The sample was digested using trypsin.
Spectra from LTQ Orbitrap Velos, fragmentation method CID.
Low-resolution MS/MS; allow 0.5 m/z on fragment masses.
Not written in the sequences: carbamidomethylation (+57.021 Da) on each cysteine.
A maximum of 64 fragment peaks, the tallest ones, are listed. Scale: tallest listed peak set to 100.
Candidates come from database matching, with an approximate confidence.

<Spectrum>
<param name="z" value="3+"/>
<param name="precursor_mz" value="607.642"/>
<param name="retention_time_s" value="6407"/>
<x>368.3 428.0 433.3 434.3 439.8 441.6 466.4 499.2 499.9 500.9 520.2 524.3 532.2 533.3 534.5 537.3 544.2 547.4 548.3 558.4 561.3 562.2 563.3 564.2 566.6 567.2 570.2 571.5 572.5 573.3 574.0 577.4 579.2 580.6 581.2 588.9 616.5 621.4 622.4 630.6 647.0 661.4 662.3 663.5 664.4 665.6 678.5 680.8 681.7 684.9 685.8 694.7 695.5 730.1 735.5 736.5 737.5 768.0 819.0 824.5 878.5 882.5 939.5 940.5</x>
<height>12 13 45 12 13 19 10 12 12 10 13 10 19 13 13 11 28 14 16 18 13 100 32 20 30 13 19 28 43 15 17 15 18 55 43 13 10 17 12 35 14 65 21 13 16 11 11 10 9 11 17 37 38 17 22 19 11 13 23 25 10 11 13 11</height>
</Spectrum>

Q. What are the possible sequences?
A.
1. GR[+10.0083]ELPTAFDYVEFTR[+10.0083], firm

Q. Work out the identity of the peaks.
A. 433.3: y3; 562.2: y4; 661.4: y5; 824.5: y6; 939.5: y7; 678.5: y11^2+; 466.4: b4; 664.4: b6; 735.5: b7; 368.3: b7^2+; 499.2: b9^2+; 580.6: b10^2+; 630.6: b11^2+; 694.7: b12^2+; 819.0: b14^2+; 882.5: b8 or y14^2+; 434.3: y3 isotope; 662.3: y5 isotope

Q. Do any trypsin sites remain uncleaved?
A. The peptide contains none.